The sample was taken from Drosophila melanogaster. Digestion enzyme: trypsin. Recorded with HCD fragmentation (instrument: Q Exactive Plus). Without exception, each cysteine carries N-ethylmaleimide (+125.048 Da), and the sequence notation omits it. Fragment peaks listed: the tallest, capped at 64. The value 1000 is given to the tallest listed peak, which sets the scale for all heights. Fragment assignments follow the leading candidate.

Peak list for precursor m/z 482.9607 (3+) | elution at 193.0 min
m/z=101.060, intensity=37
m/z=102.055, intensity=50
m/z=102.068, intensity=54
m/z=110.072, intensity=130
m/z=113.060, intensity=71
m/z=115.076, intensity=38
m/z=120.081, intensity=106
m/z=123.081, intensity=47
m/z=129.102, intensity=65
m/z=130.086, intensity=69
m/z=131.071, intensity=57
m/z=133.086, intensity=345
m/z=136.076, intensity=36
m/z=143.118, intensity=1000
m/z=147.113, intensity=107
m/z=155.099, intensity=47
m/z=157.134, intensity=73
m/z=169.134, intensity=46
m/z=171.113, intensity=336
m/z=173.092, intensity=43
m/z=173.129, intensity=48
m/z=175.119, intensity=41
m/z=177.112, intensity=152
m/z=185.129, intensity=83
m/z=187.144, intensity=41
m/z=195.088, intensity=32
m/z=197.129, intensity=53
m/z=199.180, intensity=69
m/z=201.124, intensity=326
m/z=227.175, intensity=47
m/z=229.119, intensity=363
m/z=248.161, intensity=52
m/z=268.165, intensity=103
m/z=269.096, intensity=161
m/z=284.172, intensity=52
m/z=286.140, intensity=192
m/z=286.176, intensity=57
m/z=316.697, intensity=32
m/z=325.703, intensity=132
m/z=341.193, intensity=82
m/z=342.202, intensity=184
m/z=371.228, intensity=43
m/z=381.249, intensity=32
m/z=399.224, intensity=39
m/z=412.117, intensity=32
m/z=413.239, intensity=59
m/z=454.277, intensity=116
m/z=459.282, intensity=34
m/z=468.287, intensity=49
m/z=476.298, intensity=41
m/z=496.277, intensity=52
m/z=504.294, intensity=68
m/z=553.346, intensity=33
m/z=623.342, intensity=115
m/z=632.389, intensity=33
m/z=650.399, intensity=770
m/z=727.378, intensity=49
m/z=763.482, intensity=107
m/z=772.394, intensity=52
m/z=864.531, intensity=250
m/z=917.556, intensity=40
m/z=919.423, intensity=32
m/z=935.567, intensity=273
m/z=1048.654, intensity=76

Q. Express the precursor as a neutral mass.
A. The neutral mass is 1445.860 Da, from (m/z − 1.00728) × 3.

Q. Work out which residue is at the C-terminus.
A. Lysine, symbol K.

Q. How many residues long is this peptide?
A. The peptide has 14 residues.

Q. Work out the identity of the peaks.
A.
ion	m/z
y1	147.11
y2	284.17
y3	341.19
y4	454.28
y5	553.35
y6	650.40
y6^2	325.70
y7	763.48
y8	864.53
y9	935.57
y9^2	468.29
y10	1048.65
b2	171.11
b3	286.14
b4	399.22
y1-H2O	129.10
y1-NH3	130.09
y9-H2O	917.56
y9-H2O^2	459.28
a2	143.12
a4	371.23
int(LA-CO)	157.13
int(PV-CO)	169.13
int(AT)	173.09
int(LA)	185.13
int(GH)	195.09
int(PV)	197.13
int(LL-CO)	199.18
int(DL-CO)	201.12
int(LL)	227.18
int(DL)	229.12
int(LAT-H2O)	268.17
int(LAT)	286.18
int(DLL)	342.20
int(DLLA)	413.24
int(PVLGH)	504.29
Imm-H	110.07

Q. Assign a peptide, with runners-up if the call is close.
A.
  AVDLLATLPVLGHK (99%)

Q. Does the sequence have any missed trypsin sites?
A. No, none.

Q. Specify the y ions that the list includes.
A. y1, y2, y3, y4, y5, y6, y7, y8, y9 and y10.

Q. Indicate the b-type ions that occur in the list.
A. b2, b3 and b4.

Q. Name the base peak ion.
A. What appears at m/z 143.118 is a2, namely the first 2 residues (AV), charge 1+, minus CO.